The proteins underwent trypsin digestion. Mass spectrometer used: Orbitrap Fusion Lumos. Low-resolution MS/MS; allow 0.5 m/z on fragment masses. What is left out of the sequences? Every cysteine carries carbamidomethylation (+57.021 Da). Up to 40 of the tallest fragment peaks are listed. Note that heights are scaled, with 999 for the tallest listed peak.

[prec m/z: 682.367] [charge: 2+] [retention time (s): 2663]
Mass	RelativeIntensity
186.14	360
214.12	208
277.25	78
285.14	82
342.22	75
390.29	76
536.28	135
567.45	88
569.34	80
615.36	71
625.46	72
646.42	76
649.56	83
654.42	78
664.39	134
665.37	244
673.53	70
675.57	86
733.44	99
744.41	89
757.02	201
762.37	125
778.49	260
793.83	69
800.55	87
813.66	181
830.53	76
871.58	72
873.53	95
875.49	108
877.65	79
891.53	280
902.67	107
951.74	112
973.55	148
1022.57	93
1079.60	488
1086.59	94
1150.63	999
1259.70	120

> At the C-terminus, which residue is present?
That is lysine (K).

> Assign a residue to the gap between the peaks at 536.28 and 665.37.
Peak-to-peak difference 129.09; matches glutamate (E), residue mass 129.04.

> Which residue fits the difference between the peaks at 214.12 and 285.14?
The match is alanine (A): gap 71.02, residue mass 71.04.

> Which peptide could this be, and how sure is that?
{"NVAGMIIEFIEK": "secure, 99%"}

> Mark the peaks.
| m/z | ion |
|---|---|
| 186.14 | a2 |
| 214.12 | b2 |
| 285.14 | b3 |
| 342.22 | b4 |
| 536.28 | y4 |
| 569.34 | b6-NH3 |
| 625.46 | y11^2 |
| 665.37 | y5 |
| 673.53 | precursor-H2O^2 |
| 778.49 | y6 |
| 873.53 | y7-H2O |
| 891.53 | y7 |
| 1022.57 | y8 |
| 1079.60 | y9 |
| 1150.63 | y10 |

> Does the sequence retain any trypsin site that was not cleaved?
None present.

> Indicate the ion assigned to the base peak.
The peak at m/z 1150.63 is the ion y10, which here means the last 10 residues (AGMIIEFIEK), charge 1+.

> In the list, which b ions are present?
b2, b3 and b4.